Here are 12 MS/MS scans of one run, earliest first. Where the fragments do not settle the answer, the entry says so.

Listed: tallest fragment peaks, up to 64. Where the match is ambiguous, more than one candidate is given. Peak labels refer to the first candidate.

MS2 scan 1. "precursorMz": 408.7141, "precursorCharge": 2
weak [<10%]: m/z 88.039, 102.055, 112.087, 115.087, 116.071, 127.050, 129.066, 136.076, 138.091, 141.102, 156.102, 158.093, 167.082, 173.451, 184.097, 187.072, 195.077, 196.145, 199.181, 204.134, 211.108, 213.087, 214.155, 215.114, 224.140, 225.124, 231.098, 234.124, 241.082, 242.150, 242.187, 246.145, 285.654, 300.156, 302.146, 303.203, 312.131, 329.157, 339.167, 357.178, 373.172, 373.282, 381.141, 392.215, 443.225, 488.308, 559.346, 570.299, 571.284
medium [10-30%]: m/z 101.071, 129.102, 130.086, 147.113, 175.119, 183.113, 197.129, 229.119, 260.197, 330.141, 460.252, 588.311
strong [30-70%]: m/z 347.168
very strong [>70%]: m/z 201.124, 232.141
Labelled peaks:
201.124  a2
232.141  y2
347.168  y3
460.252  y4
101.071  immonium Q
330.141  y3-NH3
229.119  b2
175.119  y1
588.311  y5
571.284  y5-NH3
158.093  y1-NH3
215.114  y2-NH3
214.155  internal LQ-CO
88.039  a1
443.225  y4-NH3
112.087  immonium R-NH3
339.167  b3-H2O
242.150  internal LQ
357.178  b3
329.157  y3-H2O
211.108  b2-H2O
First choice: DLQIN(deam)GR - firm

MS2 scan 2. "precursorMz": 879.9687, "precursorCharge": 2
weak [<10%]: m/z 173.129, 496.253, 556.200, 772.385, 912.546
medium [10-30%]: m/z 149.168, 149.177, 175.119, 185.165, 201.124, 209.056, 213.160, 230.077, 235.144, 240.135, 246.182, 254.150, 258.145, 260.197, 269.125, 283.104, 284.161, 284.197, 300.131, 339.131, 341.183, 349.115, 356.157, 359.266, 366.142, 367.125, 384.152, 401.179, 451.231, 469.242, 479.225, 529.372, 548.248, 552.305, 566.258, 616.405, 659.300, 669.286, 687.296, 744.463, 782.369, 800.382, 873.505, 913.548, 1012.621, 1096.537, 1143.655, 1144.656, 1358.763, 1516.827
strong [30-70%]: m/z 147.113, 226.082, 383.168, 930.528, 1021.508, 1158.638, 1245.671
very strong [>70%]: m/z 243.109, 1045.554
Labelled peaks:
1045.554  y11
243.109  b2
930.528  y10
1245.671  y13
226.082  b2-NH3
383.168  b4-H2O
147.113  y1
1158.638  y12
616.405  y6
359.266  y3
744.463  y8
185.165  internal LV-CO
401.179  b4
529.372  y5
300.131  b3
213.160  internal LV
384.152  b4-NH3
283.104  b3-NH3
246.182  y2
1358.763  y14
284.197  internal GIL
873.505  y9
201.124  internal LS
1516.827  y16
240.135  internal SGI-H2O
258.145  internal SGI
496.253  b5-H2O
173.129  internal LS-CO
First choice: NQGTLSLN(deam)GEGASGILVK - firm

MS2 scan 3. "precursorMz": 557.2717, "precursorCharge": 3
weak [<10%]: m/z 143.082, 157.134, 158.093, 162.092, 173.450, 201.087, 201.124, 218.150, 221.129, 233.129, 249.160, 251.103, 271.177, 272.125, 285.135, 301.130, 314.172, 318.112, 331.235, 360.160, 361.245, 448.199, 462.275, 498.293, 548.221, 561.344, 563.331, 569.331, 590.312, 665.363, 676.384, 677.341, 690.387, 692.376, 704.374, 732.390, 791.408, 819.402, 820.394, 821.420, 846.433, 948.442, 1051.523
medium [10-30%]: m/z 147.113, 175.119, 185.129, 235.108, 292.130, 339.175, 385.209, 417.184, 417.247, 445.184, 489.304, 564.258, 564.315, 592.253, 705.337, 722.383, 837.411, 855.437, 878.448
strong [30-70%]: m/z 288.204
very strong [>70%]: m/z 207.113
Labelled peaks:
288.204  y2
592.253  b5
564.315  y4
837.411  y7
722.383  y6
417.247  y3
445.184  b4
175.119  y1
564.258  a5
705.337  b6
665.363  y5
819.402  y7-H2O
677.341  a6
448.199  internal YHF
704.374  y6-H2O
158.093  y1-NH3
948.442  y8-NH3
271.177  y2-NH3
First choice: SGYHFIQN(deam)GTFELR - good

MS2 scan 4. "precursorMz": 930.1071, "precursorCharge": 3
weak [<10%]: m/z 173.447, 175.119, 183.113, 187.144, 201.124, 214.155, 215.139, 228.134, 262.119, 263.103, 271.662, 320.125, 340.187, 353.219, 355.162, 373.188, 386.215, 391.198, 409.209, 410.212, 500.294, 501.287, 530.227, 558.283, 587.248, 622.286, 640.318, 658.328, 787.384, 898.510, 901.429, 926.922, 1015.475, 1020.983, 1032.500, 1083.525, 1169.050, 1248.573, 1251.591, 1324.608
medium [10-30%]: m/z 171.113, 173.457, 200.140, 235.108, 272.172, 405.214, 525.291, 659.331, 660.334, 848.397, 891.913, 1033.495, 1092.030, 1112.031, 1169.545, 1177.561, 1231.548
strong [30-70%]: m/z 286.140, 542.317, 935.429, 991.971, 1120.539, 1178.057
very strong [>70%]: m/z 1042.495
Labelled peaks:
1042.495  y18++
286.140  b3
542.317  y4
1120.539  y20++
1178.057  y21++
935.429  y16++
991.971  y17++
235.108  internal DF-CO
1231.548  y10-NH3
1092.030  y19++
272.172  y2
1169.545  y21-NH3++
891.913  y15++
171.113  b2
200.140  internal NI-CO
1033.495  y18-H2O++
525.291  y4-NH3
1112.031  y20-NH3++
848.397  y14++
228.134  internal NI
320.125  internal GDF
1169.050  y21-H2O++
530.227  b5-H2O
175.119  y1
201.124  internal VT
1251.591  y22++
183.113  internal VT-H2O
587.248  b6-H2O
640.318  y5-NH3
271.662  y4++
187.144  internal TL-CO
1032.500  y8
263.103  internal DF
391.198  internal YNI
1015.475  y8-NH3
1248.573  y10
901.429  b9-NH3
1083.525  y19-NH3++
262.119  internal NF
926.922  y16-NH3++
787.384  y6-NH3
215.139  internal TL
First choice: LGDFN(deam)GVTLSSGYNISENNFDNRPR as its M+1 isotope - good

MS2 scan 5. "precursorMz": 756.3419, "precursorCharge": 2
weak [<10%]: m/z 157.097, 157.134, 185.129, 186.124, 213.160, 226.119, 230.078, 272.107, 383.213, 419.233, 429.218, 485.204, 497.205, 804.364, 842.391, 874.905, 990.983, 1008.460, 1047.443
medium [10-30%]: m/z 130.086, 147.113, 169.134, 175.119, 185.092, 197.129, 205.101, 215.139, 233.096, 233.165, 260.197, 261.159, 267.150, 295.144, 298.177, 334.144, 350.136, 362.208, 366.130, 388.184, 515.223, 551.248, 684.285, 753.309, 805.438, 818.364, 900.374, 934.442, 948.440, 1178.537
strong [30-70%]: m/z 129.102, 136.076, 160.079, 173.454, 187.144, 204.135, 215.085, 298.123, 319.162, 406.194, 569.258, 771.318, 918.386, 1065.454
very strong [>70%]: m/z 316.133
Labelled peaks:
316.133  b3-H2O
406.194  y4
771.318  y7
319.162  y3
204.135  y2
918.386  y8
1065.454  y9
129.102  y1-H2O
187.144  internal TL-CO
569.258  y5
215.085  b2-H2O
136.076  immonium Y
215.139  internal TL
205.101  a2
233.096  b2
147.113  y1
684.285  y6
130.086  y1-NH3
366.130  internal SDY
388.184  y4-H2O
197.129  internal TL-H2O
350.136  internal FSD
261.159  internal LF
334.144  b3
267.150  internal FF-CO
295.144  internal FF
900.374  y8-H2O
362.208  internal TLF
753.309  y7-H2O
551.248  y5-H2O
1178.537  y10
233.165  internal LF-CO
186.124  y2-H2O
429.218  b4-H2O
1047.443  y9-H2O
497.205  internal FFSD
First choice: MTTLFFSDYSN(deam)GK - fair or MTTIFFSDYSN(deam)GK - speculative
These differ only by I and L, which have the same mass.

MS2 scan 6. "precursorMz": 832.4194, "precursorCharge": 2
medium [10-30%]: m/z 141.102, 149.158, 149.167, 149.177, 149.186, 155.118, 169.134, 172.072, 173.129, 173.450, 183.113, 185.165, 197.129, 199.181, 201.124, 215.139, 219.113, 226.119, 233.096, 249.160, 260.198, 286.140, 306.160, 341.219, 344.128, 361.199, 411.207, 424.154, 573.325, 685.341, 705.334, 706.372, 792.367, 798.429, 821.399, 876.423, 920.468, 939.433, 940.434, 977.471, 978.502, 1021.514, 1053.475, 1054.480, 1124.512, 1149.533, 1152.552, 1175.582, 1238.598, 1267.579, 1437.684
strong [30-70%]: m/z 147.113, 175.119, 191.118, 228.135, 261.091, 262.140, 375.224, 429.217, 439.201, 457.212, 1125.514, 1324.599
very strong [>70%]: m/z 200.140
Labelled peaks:
147.113  y1
191.118  a2
685.341  y6
1175.582  y10
219.113  b2
798.429  y7
First choice: AFNGVDYVIH(cam)AAAMK - speculative

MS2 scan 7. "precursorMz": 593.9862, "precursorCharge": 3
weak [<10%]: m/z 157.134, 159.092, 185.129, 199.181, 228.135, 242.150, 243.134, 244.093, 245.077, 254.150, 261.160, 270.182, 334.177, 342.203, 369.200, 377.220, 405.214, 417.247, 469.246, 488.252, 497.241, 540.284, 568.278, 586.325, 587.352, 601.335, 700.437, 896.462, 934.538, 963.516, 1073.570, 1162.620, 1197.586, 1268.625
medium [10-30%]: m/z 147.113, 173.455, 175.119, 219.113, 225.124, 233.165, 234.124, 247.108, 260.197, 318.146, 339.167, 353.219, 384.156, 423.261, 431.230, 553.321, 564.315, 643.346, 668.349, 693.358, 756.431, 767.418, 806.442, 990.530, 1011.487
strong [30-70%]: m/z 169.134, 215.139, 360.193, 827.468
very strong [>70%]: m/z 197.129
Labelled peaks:
215.139  a2
806.442  y6
693.358  y5
175.119  y1
564.315  y4
339.167  b3-H2O
225.124  b2-H2O
1162.620  y9
243.134  b2
934.538  y7
417.247  y3
First choice: EINFLNNKLEFLER as its M+1 isotope - firm

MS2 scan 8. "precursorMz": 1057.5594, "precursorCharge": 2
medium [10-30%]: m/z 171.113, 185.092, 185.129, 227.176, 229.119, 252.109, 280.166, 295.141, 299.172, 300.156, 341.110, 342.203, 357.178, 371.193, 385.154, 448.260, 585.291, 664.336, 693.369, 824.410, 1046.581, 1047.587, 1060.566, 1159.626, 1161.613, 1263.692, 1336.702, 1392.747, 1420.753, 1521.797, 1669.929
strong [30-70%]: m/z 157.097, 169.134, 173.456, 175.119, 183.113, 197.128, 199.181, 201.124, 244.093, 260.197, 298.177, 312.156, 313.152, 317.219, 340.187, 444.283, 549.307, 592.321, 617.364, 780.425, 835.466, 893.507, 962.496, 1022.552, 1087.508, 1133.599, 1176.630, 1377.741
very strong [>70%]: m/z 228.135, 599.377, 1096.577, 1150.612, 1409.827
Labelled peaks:
228.135  b3
549.307  y5
260.197  y2
317.219  y3
592.321  b6
1176.630  y11
157.097  b2
962.496  y9
693.369  b7
448.260  y4
1420.753  y13
1521.797  y14
1336.702  b13
299.172  internal AIN
664.336  y6
300.156  internal ALD
824.410  b8
First choice: VGAINHTMLTLNALDTMGIK as its M+1 isotope - firm

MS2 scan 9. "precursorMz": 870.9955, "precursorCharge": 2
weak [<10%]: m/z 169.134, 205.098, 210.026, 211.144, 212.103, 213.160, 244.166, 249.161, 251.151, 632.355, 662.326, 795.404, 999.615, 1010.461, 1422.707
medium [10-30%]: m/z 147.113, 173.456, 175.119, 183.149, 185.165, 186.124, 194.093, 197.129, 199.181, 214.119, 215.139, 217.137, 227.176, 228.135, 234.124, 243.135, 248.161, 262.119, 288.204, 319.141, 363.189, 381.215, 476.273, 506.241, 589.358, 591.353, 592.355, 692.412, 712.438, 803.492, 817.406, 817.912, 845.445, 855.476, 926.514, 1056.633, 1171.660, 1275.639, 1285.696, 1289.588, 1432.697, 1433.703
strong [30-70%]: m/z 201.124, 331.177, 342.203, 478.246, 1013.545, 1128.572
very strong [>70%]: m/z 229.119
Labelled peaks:
229.119  b2
342.203  b3
201.124  a2
248.161  y2
363.189  y3
1056.633  y10
803.492  y7
589.358  y5
476.273  y4
147.113  y1
1285.696  y12
1171.660  y11
999.615  y9
First choice: VELLNDGPVTIIIDTK as its M+1 isotope - firm

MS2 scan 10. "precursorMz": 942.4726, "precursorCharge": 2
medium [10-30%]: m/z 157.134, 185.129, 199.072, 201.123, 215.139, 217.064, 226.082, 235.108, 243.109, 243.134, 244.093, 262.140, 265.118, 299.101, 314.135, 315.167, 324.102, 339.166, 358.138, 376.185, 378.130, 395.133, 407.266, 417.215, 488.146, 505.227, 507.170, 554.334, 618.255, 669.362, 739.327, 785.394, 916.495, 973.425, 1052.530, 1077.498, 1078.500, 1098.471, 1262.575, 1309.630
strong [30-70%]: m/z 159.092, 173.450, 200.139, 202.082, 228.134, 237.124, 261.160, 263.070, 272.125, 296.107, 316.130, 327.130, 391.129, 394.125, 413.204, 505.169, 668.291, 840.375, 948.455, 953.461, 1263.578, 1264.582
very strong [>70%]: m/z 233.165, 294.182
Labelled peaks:
233.165  a2
261.160  b2
840.375  y7
953.461  y8
668.291  y5
739.327  y6
1309.630  y11
505.227  y4
376.185  y3
1052.530  y9
262.140  y2
First choice: LFSNIEQVITAYQ(deam)NDK - speculative or IFSNIEQVITAYQ(deam)NDK - speculative or LFSNIEQVITAYQN(deam)DK - speculative

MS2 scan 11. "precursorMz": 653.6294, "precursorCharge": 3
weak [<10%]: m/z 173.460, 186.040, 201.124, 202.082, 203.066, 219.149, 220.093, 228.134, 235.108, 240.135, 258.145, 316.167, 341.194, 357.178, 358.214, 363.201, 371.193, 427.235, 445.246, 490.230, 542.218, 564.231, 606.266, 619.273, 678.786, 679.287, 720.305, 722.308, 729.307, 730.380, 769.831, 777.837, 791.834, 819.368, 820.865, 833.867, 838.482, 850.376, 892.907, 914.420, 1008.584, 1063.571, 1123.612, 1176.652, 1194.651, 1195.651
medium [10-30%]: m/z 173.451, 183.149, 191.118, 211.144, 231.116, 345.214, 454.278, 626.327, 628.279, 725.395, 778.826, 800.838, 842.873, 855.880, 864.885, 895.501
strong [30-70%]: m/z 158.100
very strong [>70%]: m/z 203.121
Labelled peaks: -
First choice: no peptide assigned

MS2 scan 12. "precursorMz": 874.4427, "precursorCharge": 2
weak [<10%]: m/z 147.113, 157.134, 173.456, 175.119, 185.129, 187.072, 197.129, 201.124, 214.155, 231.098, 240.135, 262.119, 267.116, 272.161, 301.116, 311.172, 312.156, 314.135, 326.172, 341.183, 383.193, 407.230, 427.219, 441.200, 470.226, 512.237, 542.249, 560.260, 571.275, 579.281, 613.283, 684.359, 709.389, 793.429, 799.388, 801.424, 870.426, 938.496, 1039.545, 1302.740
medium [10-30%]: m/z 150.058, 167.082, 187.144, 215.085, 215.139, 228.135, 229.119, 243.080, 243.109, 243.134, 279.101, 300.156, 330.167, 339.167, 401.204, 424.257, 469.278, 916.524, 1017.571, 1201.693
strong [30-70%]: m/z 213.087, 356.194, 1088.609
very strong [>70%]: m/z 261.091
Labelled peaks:
261.091  y2-H2O
356.194  b3
150.058  y1
228.135  b2
330.167  internal TLD
300.156  internal LDA
279.101  y2
469.278  b4
401.204  internal TLDA
339.167  b3-NH3
1039.545  b10-H2O
312.156  internal TLD-H2O
938.496  b9-H2O
709.389  b7-NH3
First choice: LNQIGSLTETLDAIEM - good

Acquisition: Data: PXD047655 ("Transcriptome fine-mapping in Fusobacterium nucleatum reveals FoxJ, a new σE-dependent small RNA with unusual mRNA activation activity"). Sample organism: Fusobacterium nucleatum subsp. nucleatum ATCC 23726. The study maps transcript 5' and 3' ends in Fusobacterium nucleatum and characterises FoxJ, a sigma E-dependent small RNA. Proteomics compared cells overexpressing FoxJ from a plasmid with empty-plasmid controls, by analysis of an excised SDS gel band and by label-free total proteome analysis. Sample details: strain: ATCC 23726; material: cells; genome: NZ_CP028109.1. Protease: trypsin. Instrument: Orbitrap Fusion, HCD.